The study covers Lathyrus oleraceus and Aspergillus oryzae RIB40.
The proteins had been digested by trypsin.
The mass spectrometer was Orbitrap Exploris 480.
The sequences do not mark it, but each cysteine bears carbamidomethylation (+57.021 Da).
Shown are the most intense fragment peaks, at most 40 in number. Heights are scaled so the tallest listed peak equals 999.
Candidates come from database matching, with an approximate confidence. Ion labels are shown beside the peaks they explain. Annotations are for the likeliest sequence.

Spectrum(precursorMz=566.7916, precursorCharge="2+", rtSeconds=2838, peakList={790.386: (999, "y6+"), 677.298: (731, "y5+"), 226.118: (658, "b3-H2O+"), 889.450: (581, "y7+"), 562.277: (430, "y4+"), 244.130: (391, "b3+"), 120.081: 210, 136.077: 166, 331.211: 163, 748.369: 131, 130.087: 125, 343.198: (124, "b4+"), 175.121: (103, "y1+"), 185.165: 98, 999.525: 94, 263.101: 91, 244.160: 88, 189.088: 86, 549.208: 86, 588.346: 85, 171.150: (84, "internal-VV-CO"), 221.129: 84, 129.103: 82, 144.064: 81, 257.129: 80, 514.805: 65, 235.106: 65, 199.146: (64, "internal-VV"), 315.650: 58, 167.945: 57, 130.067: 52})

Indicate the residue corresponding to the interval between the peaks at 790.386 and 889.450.
A difference of 99.064 is observed; it matches valine (V), residue mass 99.068.

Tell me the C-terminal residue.
R = arginine.

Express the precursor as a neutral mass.
A neutral mass of 1131.569 Da follows from (m/z − 1.00728) × 2.

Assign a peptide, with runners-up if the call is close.
GSVVLDSNWR, probability 0.99

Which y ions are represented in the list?
y1, y4, y5, y6 and y7.

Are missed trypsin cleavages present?
No.

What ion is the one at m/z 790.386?
m/z 790.386: y6+, the last 6 residues (LDSNWR), charge 1+.

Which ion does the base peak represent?
The peak at m/z 790.386 belongs to y6+, i.e. the last 6 residues (LDSNWR), charge 1+.